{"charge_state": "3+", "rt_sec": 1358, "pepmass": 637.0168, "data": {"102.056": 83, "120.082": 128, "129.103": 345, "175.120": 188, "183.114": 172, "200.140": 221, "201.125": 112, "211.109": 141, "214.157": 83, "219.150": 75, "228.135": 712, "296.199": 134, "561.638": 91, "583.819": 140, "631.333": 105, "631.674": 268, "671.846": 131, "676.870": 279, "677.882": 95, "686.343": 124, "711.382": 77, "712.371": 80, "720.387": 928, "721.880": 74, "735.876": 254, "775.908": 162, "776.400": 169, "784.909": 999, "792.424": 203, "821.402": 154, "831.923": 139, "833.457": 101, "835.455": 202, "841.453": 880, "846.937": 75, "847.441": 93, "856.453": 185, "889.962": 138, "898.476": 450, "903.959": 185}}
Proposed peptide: LNIESSVTKVSSGEFRR
How sure: good
Elemental formula: C81H137N25O28
Theoretical neutral mass: 1908.0065 Da
Precursor error: +11.6 ppm
Explained intensity: 68%
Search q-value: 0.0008
Species: Acididesulfobacillus acetoxydans
Observed mass: 1908.029 Da
Residues whose order the peaks leave open: S6-V7, T8-R16
Identified fragments:
784.909 y14++
720.387 y13++
841.453 y15++
228.135 b2+
898.476 y16++
676.870 y12++
200.140 a2+
175.120 y1+
183.114 int VT-H2O
776.400 y14-NH3++
775.908 y14-H2O++
821.402 y7-NH3+
211.109 b2-NH3+
583.819 y10++
889.962 y16-NH3++
120.082 F immonium
201.125 int VT
631.333 prec-NH3+++
102.056 E immonium
711.382 y13-H2O++

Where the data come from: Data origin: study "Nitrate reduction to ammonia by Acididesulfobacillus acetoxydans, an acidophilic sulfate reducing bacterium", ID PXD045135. Biological source: Acididesulfobacillus acetoxydans. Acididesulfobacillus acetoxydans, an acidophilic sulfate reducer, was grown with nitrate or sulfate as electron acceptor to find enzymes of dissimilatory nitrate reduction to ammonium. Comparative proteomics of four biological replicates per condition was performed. Sample details: strain: DSM 29876; material: cells; medium: anoxic basal medium with glycerol and yeast extract; time: mid-exponential phase; treatment: sulfate as electron acceptor (20 mM sulfate). Protein cleavage by trypsin. The peptide ions were fragmented by HCD; the mass spectrometer was Orbitrap Exploris 480.